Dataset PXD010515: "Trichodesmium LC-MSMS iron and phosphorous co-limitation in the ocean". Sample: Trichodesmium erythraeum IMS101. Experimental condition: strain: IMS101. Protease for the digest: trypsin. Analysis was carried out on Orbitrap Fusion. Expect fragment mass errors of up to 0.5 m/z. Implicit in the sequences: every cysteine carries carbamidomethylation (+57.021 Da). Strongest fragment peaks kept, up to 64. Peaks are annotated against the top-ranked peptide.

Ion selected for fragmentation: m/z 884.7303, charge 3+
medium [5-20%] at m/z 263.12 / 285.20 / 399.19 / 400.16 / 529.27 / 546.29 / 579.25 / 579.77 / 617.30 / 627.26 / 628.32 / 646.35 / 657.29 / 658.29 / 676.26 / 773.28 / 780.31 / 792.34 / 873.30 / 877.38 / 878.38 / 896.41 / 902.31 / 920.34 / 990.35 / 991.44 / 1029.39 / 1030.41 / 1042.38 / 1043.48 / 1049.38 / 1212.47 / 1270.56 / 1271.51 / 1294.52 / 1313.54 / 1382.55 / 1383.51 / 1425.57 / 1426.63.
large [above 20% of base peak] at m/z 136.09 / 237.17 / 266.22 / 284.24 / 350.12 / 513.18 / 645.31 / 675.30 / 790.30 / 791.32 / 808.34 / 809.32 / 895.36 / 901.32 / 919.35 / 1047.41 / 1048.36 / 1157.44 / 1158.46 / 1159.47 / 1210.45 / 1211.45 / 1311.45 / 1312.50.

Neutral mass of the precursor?
First m/z − 1.00728, then × 3: 2651.169 Da.

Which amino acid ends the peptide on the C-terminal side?
Lysine, K.

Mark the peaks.
y2	284.24
y3	399.19
y4	546.29
y5	675.30
y6	790.30
y7	919.35
y8	990.35
y9	1047.41
y10	1210.45
y11	1311.45
y12	1382.55
b6	645.31
b7	808.34
b8	895.36
b9	1042.38
b10	1157.44
b10 2+	579.25
b11	1270.56
y5-H2O	657.29
y6-NH3	773.28
y7-H2O	901.32
y9-H2O	1029.39
y9-NH3	1030.41
y11-NH3	1294.52
b8-H2O	877.38
a6	617.30
a7	780.31
immonium Y	136.09
b6 isotope	646.35
y5 isotope	676.26
b7 isotope	809.32
b8 isotope	896.41
y7 isotope	920.34
y8 isotope	991.44
y9 isotope	1048.36
b10 isotope	1158.46
y10 isotope	1211.45
b11 isotope	1271.51

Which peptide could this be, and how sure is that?
KSDNSLYSFDLATYGAEDEFDHK, secure

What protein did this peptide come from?
Argininosuccinate synthase (argG, Q117P0), residues 356 to 378.

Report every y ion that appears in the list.
y2, y3, y4, y5, y6, y7, y8, y9, y10, y11 and y12.

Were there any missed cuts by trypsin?
1, on the C-terminal side of K1.

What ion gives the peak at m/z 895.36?
For m/z 895.36, the assignment is b8: the first 8 residues (KSDNSLYS), charge 1+.